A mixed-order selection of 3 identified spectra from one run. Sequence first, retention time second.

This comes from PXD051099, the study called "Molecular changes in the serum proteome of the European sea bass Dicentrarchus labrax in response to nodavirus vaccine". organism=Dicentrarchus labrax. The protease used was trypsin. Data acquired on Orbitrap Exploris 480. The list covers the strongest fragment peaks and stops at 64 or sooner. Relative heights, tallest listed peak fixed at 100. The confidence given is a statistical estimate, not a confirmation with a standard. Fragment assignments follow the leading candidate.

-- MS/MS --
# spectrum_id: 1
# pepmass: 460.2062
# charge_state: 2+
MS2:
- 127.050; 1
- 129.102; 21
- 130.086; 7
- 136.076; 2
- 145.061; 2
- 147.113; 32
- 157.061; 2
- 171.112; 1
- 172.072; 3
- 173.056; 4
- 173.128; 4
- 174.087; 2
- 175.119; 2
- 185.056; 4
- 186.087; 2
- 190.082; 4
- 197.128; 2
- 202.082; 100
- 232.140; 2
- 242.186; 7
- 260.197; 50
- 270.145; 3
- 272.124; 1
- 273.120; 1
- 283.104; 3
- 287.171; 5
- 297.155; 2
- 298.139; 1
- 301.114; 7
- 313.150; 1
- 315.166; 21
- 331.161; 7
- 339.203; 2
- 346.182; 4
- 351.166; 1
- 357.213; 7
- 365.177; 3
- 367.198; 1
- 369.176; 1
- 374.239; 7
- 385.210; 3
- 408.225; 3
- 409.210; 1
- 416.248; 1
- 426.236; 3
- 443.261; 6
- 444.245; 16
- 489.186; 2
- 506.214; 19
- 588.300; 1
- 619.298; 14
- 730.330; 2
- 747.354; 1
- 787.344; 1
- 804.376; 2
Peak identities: y4 = 506.214; y5 = 619.298; b3 = 301.114; b2 = 173.056; y3 = 346.182; b3-H2O = 283.104; y1 = 175.119; a2 = 145.061; y6-NH3 = 730.330; y2 = 232.140; y4-NH3 = 489.186; y7 = 804.376; y7-NH3 = 787.344; a3 = 273.120; y6 = 747.354
Peptide: N(+0.98)GQIC(+57.02)NGR
How sure: 99%
Recorded at 15.1 min

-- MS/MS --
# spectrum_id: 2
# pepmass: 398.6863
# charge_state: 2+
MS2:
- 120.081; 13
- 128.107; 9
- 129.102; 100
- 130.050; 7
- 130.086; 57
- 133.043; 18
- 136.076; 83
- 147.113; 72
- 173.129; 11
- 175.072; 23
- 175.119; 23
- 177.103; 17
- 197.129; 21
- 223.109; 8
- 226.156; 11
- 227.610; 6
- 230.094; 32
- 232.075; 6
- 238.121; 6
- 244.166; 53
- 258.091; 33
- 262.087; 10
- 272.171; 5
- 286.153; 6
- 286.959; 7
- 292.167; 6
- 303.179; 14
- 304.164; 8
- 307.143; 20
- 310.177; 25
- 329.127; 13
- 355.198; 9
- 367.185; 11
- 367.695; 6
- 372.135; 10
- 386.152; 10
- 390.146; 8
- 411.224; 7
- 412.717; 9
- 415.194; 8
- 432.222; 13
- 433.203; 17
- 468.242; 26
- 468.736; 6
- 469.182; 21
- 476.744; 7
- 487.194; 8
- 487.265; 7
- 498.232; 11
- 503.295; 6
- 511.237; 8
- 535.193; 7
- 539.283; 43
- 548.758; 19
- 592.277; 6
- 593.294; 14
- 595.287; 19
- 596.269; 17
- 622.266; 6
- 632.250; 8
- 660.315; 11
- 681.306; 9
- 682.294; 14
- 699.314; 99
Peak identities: y1-H2O = 129.102; y6 = 699.314; immonium Y = 136.076; y1 = 147.113; y1-NH3 = 130.086; y5 = 539.283; b2 = 258.091; a2 = 230.094; y4 = 468.242; y2 = 310.177; b5-H2O = 469.182; immonium C(cam) = 133.043; y6-NH3 = 682.294; b3 = 329.127; b4 = 386.152; y6-H2O = 681.306; internal C(+57.02)AGT = 390.146; b5 = 487.194; b6-H2O = 632.250; y3 = 411.224; y2-H2O = 292.167; internal C(+57.02)A = 232.075
Peptide: PC(+57.02)AGTYK
How sure: 99%
Recorded at 14.2 min

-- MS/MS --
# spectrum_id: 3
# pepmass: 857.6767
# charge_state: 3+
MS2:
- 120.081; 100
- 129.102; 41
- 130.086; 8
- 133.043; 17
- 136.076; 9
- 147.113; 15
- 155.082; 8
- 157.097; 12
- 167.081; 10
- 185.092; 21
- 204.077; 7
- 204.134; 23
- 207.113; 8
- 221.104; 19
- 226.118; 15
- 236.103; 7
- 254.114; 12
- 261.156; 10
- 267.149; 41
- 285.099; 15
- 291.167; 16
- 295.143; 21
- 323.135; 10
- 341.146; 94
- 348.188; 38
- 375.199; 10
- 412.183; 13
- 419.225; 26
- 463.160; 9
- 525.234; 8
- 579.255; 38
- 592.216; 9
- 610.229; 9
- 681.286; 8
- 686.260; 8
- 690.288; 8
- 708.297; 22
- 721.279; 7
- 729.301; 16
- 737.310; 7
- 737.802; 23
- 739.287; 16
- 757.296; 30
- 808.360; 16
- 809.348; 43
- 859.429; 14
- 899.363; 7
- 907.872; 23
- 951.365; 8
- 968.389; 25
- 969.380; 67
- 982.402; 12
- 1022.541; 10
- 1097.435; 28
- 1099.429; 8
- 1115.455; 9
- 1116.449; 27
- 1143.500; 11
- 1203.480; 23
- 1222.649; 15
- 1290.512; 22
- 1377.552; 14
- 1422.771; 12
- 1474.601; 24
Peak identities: immonium F = 120.081; internal PGAD = 341.146; y9 = 969.380; y8 = 809.348; y1-H2O = 129.102; a2 = 267.149; y6 = 579.255; y4 = 348.188; b7 = 757.296; b11 = 1097.435; y10 = 1116.449; y5 = 419.225; y14 = 1474.601; y18 2+ = 907.872; y11 = 1203.480; y2 = 204.134; y14 2+ = 737.802; y12 = 1290.512; y7 = 708.297; b2 = 295.143; internal PS = 185.092; immonium C(cam) = 133.043; a7 = 729.301; b7-H2O = 739.287; y3 = 291.167; internal APG = 226.118; y1 = 147.113; y13 = 1377.552; b10 = 982.402; internal PS-CO = 157.097; internal PS-H2O = 167.081; b6 = 686.260; y10-NH3 = 1099.429; y1-NH3 = 130.086; internal PGADPS = 525.234; y9-H2O = 951.365; internal PG = 155.082; y7-H2O = 690.288; y18-NH3 2+ = 899.363
Peptide: FFSSGC(+57.02)APGADPSSSFC(+57.02)TQ(+0.98)C(+57.02)AGSGK
How sure: 99%
Recorded at 57.9 min